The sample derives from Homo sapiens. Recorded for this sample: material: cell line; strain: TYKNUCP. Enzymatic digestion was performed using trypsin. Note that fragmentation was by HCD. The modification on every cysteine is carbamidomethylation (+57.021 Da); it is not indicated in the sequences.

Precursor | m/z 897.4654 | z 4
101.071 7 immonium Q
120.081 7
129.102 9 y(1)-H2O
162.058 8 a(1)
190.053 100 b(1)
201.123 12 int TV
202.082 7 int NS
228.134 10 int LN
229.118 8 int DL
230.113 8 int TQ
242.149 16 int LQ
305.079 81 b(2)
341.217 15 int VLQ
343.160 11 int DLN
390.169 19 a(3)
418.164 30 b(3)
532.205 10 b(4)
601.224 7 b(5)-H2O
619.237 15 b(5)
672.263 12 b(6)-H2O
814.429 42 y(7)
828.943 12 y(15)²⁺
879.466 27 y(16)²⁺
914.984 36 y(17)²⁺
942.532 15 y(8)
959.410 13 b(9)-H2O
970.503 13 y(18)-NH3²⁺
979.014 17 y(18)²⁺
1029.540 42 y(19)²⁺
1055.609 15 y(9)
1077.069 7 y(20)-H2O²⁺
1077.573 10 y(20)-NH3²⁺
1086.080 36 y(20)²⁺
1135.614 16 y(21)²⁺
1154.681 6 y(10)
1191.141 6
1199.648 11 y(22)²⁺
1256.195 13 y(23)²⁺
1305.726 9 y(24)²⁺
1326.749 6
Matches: {"(ac)-M(ox)DLNSASTVVLQVLTQATSQDTAVLKPAEEQLK": "near certain, 99%"}
Mods: acetylation on the N-terminus and oxidation on M1
Calculated monoisotopic mass: 3585.8448 Da
Precursor mass error: -3.4 ppm
Explained intensity: 97%
Bonds covered: 19 of 32
Protein: Importin-11 (IPO11, Q9UI26)
Organism: Homo sapiens
Observed mass: 3585.832 Da